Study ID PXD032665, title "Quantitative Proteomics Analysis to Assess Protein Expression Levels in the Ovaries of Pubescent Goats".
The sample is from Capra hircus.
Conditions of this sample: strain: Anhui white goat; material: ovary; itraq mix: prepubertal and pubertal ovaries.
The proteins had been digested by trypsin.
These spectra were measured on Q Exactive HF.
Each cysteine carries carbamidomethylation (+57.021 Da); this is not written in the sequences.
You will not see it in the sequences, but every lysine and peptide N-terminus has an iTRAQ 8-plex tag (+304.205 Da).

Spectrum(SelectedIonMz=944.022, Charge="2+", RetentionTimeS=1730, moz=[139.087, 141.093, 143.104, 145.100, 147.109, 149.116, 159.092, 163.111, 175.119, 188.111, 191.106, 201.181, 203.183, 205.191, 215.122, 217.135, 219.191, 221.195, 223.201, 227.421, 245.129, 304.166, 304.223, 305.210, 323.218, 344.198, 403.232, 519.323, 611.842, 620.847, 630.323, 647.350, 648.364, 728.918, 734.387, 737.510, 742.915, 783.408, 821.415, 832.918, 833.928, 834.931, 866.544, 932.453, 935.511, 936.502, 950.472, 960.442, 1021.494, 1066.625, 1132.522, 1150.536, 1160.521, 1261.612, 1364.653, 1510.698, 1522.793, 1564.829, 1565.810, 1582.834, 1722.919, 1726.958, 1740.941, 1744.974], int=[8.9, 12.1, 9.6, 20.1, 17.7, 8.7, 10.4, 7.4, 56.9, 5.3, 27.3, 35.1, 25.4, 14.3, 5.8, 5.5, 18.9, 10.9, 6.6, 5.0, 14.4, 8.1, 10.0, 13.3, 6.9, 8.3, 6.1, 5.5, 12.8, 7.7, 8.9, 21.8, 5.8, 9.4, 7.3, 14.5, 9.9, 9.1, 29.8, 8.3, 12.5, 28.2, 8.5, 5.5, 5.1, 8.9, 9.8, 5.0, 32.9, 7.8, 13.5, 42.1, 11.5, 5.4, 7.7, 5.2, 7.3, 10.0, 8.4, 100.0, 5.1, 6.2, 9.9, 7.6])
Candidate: KEAESSPFVER
Estimated confidence: 99%
PTMs: only the fixed ones
Formula: C69[13C]14H135N21[15N]2O26
Intensity explained: 37%
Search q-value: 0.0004
Protein match: Endoplasmin (HSP90B1, A0A452E1J7)
Precursor neutral mass: 1886.029 Da
Peaks accounted for:
y1	175.119
y2	304.166
tag ion	305.210
PFV internal	344.198
y3	403.232
b6-H2O++	611.842
b6++	620.847
y5-NH3	630.323
y5	647.350
y6	734.387
b1	737.510
b8++	742.915
y7	821.415
b2	866.544
y8-H2O	932.453
precursor-NH3++	935.511
y8	950.472
y9	1021.494
b4	1066.625
y10-H2O	1132.522
y10	1150.536